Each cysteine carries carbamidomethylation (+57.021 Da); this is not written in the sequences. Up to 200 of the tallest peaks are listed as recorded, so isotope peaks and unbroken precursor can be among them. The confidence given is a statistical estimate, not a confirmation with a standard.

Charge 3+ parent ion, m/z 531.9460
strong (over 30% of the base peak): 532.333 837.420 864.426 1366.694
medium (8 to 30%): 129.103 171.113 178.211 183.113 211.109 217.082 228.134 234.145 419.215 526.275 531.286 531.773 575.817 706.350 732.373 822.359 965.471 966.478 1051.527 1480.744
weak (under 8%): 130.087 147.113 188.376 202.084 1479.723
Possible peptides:
* LNSEVTIHHVTESK, 0.99
Modifications: none
Error: +0.2 ppm
Explained intensity: 43%
Cleavages seen: 7 of 13
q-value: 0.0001
Ions assigned: 147.113 y1+ +K, 234.145 y2+ +S, 837.420 y7+, 419.215 y7++, 526.275 y9++ +TI, 575.817 y10++ +V, 1366.694 y12+ +SE, 1480.744 y13+ +N, 228.134 b2+ +LN, 129.103 y1-H2O+, 130.087 y1-NH3+, 211.109 b2-NH3+, 202.084 NS internal, 217.082 SE internal

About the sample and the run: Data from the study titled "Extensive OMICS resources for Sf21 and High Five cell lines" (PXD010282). Species in the dataset: Spodoptera frugiperda and Trichoplusia ni. Enzymatic digestion was performed using trypsin. Note that fragments of known charge are reported as if singly charged.